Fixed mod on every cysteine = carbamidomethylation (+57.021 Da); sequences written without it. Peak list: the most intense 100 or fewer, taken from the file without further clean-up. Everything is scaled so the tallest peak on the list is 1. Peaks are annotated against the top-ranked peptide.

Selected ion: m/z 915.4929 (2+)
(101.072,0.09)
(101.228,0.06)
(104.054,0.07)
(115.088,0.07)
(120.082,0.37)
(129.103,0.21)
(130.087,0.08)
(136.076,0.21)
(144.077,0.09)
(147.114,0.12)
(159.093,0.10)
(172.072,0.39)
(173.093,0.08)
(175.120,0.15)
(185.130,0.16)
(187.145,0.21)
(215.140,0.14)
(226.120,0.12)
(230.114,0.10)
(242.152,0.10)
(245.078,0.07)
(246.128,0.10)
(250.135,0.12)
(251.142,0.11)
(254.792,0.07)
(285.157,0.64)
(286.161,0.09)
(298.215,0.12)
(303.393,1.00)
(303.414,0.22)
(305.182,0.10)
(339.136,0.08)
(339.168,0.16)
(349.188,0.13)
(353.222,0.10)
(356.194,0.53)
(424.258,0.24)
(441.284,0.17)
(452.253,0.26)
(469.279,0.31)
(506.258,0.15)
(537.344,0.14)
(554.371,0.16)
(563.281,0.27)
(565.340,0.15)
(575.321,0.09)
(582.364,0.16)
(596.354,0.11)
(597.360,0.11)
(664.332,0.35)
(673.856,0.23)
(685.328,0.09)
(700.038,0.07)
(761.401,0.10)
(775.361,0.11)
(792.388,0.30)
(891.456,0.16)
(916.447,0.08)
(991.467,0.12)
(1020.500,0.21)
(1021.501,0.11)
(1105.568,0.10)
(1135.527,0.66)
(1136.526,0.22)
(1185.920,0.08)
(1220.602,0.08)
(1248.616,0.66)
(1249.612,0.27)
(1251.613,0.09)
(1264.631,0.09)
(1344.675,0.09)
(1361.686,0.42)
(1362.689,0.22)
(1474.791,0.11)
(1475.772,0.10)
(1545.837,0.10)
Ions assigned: 147.11 = y1+; 305.18 = y3+; 506.26 = y6+; 563.28 = y7+; 664.33 = y8+; 792.39 = y9+; 891.46 = y10+; 1020.50 = y11+; 1135.53 = y12+; 1248.62 = y13+; 1361.69 = y14+; 1474.79 = y15+; 172.07 = b2+; 285.16 = b3+; 356.19 = b4+; 469.28 = b5+; 582.36 = b6+; 129.10 = y1-H2O+; 130.09 = y1-NH3+; 775.36 = y9-NH3+; 1344.68 = y14-NH3+; 339.17 = b4-NH3+; 452.25 = b5-NH3+; 565.34 = b6-NH3+; 144.08 = a2+; 441.28 = a5+; 554.37 = a6+; 185.13 = internal IA; 230.11 = internal QT; 242.15 = internal GIA; 245.08 = internal DE; 298.22 = internal IAL; 101.07 = immonium Q; 286.16 = b3+ M+1; 1021.50 = y11+ M+1; 1136.53 = y12+ M+1; 1249.61 = y13+ M+1; 1362.69 = y14+ M+1
Ranking: {"NGIALLIDEVQTGGGSTGK": 0.99}
Theoretical neutral mass: 1828.9531 Da; Intensity explained: 61%; Observed mass: 1828.971 Da; Order not fixed by the main ion series: N1-G2, G14-S16, T17-G18

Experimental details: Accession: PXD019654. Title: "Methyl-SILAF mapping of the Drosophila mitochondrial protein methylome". Organism(s): Drosophila melanogaster. Protease used: trypsin. Precursors were fragmented using HCD.